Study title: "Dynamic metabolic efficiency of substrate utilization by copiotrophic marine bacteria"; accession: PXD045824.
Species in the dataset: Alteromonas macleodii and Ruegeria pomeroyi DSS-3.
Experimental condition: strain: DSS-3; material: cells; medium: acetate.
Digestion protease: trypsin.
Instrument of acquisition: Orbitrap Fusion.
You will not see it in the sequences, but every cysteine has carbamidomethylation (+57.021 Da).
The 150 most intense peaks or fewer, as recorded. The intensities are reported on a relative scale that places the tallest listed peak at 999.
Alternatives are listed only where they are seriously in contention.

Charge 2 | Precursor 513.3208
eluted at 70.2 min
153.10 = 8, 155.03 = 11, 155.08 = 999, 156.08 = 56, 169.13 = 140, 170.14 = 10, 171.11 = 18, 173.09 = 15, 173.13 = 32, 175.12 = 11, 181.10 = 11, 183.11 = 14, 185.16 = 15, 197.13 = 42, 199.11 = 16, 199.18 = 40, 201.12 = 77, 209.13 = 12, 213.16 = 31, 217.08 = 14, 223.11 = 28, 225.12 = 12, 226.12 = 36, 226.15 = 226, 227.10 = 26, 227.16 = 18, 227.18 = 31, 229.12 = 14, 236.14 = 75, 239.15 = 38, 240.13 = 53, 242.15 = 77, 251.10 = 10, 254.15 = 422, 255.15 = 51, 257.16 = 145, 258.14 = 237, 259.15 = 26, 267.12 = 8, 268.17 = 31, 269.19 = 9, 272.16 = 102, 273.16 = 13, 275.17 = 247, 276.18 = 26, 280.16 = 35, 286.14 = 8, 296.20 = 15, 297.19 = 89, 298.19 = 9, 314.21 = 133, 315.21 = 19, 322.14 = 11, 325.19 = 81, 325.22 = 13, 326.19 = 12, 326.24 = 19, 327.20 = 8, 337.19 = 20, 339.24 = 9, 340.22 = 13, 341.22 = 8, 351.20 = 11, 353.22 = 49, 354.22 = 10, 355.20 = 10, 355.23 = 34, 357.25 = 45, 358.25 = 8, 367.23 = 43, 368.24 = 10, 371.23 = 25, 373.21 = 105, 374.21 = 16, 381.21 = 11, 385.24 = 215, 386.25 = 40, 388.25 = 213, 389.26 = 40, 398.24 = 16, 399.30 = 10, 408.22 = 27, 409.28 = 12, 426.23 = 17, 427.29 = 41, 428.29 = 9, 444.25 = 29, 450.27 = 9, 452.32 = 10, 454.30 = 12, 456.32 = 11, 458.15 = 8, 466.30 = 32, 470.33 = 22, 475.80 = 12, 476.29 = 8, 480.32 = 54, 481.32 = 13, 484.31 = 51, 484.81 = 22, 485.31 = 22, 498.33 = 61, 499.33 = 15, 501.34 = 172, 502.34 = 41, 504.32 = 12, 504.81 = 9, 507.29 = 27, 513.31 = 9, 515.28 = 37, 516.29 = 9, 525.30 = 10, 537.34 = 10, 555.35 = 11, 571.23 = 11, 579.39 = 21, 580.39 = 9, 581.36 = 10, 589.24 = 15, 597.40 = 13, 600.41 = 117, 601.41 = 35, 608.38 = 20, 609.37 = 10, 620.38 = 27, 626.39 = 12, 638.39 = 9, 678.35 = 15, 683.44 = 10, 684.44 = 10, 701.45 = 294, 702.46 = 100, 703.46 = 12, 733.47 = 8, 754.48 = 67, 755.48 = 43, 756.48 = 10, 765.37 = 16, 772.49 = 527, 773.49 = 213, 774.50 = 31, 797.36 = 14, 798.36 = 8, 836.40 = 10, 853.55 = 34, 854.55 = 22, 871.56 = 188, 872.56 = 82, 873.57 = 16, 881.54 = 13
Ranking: {"GPVATVLIQK": "very strong"}
Modified residues: none
Theoretical neutral mass: 1024.6281 Da
Precursor error: -1.0 ppm
Cleavages seen: 7 of 9
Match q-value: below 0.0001
Source protein: Translation initiation factor IF-2 (infB, Q5LWL4)
Location: 523-532
Species: Ruegeria pomeroyi
Residues whose order the peaks leave open: G1-P2, Q9-K10
Peaks accounted for:
mz,ion
155.08,b2
156.08,b2 iso1
169.13,int PV-CO
170.14,int PV-CO iso1
171.11,int VA
173.09,int AT
173.13,int TV-CO
183.11,int TV-H2O
185.16,int VL-CO
197.13,int PV
199.18,int LI-CO
201.12,int TV
213.16,int VL
226.15,a3
227.16,a3 iso1
227.18,int LI
236.14,b3-H2O
242.15,int IQ
254.15,b3
255.15,b3 iso1
257.16,y2-H2O
258.14,y2-NH3
259.15,y2-NH3 iso1
268.17,int PVA
272.16,int VAT
273.16,int VAT iso1
275.17,y2
296.20,int TVL-H2O
297.19,a4
298.19,a4 iso1
314.21,int TVL
315.21,int TVL iso1
325.19,b4
326.19,b4 iso1
326.24,int VLI
355.23,int LIQ
371.23,y3-NH3
385.24,int ATVL
386.25,int ATVL iso1
388.25,y3
389.26,y3 iso1
398.24,a5
408.22,b5-H2O
426.23,b5
427.29,int TVLI
428.29,int TVLI iso1
454.30,int VLIQ
475.80,y9-H2O 2+
476.29,y9-NH3 2+
484.31,y4-NH3
485.31,y4-NH3 iso1
501.34,y4
502.34,y4 iso1
504.32,p-H2O 2+
504.81,p-H2O 2+ iso1
507.29,b6-H2O
525.30,b6
581.36,int PVATVL
600.41,y5
601.41,y5 iso1
620.38,b7-H2O
638.39,b7
683.44,y6-H2O
701.45,y6
702.46,y6 iso1
703.46,y6 iso2
733.47,b8-H2O
754.48,y7-H2O
772.49,y7
773.49,y7 iso1
774.50,y7 iso2
853.55,y8-H2O
854.55,y8-H2O iso1
871.56,y8
872.56,y8 iso1
873.57,y8 iso2